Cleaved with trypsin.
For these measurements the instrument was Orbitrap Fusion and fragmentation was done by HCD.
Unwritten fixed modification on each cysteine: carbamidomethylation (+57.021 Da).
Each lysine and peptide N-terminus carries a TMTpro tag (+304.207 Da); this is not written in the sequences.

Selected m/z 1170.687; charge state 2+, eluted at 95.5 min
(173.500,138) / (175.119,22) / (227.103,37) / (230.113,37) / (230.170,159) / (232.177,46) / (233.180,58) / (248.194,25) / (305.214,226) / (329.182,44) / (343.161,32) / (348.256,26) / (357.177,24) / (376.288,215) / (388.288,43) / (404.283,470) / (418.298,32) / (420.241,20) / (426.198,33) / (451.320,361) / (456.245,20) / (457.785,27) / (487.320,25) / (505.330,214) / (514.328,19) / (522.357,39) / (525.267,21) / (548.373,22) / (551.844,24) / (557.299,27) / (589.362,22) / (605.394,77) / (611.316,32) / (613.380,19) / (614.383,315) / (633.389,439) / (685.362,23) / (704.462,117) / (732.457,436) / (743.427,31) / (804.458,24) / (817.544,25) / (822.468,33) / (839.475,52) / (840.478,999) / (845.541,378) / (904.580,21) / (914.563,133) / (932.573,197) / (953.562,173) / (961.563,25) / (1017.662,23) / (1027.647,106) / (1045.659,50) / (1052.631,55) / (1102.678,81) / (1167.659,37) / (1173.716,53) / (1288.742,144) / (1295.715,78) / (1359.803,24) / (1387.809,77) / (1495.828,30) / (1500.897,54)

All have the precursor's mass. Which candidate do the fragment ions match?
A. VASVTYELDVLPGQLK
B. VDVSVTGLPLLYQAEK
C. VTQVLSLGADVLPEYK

The answer is VTQVLSLGADVLPEYK, option C. Tally of matched b and y ions: 5 for A, 2 for B and 21 for C.

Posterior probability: 0.99
Annotation:
  227.103 int(PE)
  230.113 int(TQ)
  305.214 whole tag
  329.182 int(TQV)
  343.161 int(GADV)
  357.177 int(LGAD)
  376.288 a_1
  404.283 b_1
  451.320 y_1
  487.320 b_2-H2O
  505.330 b_2
  605.394 a_3
  614.383 y_2
  633.389 b_3
  704.462 a_4
  732.457 b_4
  743.427 y_3
  817.544 a_5
  822.468 y_4-H2O
  840.478 y_4
  845.541 b_5
  904.580 a_6
  914.563 b_6-H2O
  932.573 b_6
  953.562 y_5
  1017.662 a_7
  1027.647 b_7-H2O
  1045.659 b_7
  1052.631 y_6
  1102.678 b_8
  1167.659 y_7
  1173.716 b_9
  1288.742 b_10
  1295.715 y_9
  1387.809 b_11
  1495.828 y_11
  1500.897 b_12